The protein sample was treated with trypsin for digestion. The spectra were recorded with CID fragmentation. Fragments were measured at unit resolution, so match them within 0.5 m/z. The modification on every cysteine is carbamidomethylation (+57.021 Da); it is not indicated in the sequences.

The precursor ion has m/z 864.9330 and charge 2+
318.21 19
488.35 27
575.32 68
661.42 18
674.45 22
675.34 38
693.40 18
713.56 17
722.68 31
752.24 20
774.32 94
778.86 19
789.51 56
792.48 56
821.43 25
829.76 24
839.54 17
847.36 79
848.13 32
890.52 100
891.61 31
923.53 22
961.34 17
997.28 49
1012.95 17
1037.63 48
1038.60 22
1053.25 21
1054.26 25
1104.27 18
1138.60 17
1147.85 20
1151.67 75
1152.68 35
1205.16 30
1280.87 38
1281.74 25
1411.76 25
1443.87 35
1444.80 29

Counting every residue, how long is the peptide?
Number of residues: 15.

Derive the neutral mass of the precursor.
1727.851 Da, i.e. (m/z − 1.00728) × 2.

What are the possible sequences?
#1 ATIYENFTDVSGIYK[+8.0142] | 99%

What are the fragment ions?
318.21 is y2; 488.35 is y4; 575.32 is y5; 674.45 is y6; 675.34 is b6-17; 713.56 is y12-18^2+; 722.68 is y12^2+; 778.86 is y13^2+; 789.51 is y7; 821.43 is b7-18; 829.76 is y14^2+; 839.54 is b7; 890.52 is y8; 891.61 is y8 isotope; 923.53 is b8-17; 1037.63 is y9; 1038.60 is y9 isotope; 1151.67 is y10; 1152.68 is y10 isotope; 1280.87 is y11; 1281.74 is y11 isotope; 1411.76 is b13; 1443.87 is y12; 1444.80 is y12 isotope

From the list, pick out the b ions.
b7 and b13.

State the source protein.
Aspartokinase (thrA, A0A0H3KCK0), residues 216 to 230.